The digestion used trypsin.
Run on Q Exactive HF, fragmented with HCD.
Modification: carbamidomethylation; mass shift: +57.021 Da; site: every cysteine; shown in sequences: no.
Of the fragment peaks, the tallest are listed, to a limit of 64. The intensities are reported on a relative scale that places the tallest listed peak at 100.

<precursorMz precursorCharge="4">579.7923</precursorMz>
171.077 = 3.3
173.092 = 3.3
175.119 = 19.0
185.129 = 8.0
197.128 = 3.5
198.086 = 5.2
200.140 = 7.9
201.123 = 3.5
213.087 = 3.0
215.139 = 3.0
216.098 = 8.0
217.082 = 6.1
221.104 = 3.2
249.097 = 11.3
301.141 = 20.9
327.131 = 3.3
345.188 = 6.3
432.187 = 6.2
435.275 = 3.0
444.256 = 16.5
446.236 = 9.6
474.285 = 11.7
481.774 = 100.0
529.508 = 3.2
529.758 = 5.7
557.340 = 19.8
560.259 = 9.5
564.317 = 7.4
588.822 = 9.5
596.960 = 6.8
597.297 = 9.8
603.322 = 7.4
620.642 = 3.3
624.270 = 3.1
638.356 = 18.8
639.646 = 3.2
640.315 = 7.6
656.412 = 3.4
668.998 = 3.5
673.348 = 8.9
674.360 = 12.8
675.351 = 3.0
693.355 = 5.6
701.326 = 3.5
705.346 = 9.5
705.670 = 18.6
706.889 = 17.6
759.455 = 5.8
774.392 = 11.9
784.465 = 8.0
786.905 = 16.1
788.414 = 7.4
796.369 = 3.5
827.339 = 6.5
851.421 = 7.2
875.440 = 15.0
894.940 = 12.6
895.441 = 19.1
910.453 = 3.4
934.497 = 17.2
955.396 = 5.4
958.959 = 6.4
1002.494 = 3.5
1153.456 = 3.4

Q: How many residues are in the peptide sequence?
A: 20 residues in total.

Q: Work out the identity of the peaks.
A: 175.12 -> y1; 435.28 -> y3; 564.32 -> y4; 693.36 -> y5; 481.77 -> y7^2; 588.82 -> y9^2; 638.36 -> y10^2; 706.89 -> y11^2; 786.91 -> y12^2; 851.42 -> y13^2; 894.94 -> y14^2; 596.96 -> y14^3; 620.64 -> y15^3; 958.96 -> y16^2; 639.65 -> y16^3; 1002.49 -> y17^2; 185.13 -> b2; 675.35 -> y5-H2O; 597.30 -> b7-H2O; 198.09 -> internal-QS-H2O; 216.10 -> internal-QS; 217.08 -> internal-SE; 895.44 -> y14^2 iso1

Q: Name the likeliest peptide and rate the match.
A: ALQSGASECHVVDLREEFIR
Probability: 0.99
Other possibilities: none

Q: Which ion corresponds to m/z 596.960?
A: The peak at m/z 596.960 comes from y14^3, that is, the last 14 residues (SECHVVDLREEFIR), charge 3+.